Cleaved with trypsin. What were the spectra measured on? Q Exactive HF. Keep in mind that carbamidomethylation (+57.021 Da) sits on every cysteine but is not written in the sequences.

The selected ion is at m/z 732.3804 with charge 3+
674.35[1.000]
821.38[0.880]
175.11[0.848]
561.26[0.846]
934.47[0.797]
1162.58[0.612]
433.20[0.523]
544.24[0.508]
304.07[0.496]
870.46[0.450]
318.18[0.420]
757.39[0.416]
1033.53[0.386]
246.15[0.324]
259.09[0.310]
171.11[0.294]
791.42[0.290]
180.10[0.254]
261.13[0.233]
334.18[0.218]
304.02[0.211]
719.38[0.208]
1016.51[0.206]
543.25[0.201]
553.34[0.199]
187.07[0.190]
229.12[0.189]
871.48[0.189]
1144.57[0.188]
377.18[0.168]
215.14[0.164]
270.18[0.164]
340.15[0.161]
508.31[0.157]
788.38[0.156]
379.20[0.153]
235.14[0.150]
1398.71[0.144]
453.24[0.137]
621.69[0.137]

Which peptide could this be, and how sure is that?
LGVSTIYGIEEVLM[Oxidation]IQDNGK
Conf.: firm
Alternative assignments: nothing close

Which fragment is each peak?
y3 318.18
y4 433.20
y5 561.26
y6 674.35
y7 821.38
y8 934.47
y9 1033.53
b2 171.11
b3 270.18
b8 791.42
b11 1162.58
y5-H2O 543.25
y5-NH3 544.24
y7-CH4SO 757.39
y8-CH4SO 870.46
y9-NH3 1016.51
b6-H2O 553.34
b11-H2O 1144.57
int. TI 215.14
int. EV 229.12
int. EE 259.09
int. LM[Oxidation] 261.13
int. IYG 334.18

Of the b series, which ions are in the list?
b2, b3, b8 and b11.

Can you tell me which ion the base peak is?
m/z 674.35 is identified as y6, representing the last 6 residues (IQDNGK), charge 1+.